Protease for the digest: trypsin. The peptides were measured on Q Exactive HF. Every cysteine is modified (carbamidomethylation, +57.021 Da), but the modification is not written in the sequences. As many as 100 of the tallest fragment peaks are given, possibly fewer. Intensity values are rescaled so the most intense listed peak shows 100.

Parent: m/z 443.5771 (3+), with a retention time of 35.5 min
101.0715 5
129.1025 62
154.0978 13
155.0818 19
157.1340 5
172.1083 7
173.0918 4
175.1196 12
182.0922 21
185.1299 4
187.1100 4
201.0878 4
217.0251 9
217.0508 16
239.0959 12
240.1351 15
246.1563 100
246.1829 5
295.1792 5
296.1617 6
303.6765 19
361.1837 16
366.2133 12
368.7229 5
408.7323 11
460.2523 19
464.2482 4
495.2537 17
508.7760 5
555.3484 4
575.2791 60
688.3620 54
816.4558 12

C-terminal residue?
That is arginine (R).

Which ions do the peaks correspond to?
175.12 y1 | 246.16 y2 | 361.18 y3 | 460.25 y4 | 575.28 y5 | 688.36 y6 | 816.46 y7 | 408.73 y7 2+ | 508.78 y9 2+ | 464.25 y8-H2O 2+ | 182.09 b2-H2O | 295.18 b3-H2O | 296.16 b3-NH3 | 366.21 b4-H2O | 495.25 b5-H2O | 368.72 b7-H2O 2+ | 101.07 a1 | 172.11 a2 | 157.13 internal-AL-CO | 173.09 internal-AE-CO | 185.13 internal-AL | 201.09 internal-AE

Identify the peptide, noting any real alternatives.
QALAEKLDVDAR
Est. probability: 99%
Lower-ranked matches: none

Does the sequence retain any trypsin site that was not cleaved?
1 left uncut: after K6.

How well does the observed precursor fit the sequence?
By calculation the m/z is 443.5771, which means an error of -0.1 ppm.

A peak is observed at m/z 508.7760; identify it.
Ion: y9 2+. m/z: 508.7760. Corresponds to the last 9 residues (AEKLDVDAR), charge 2+.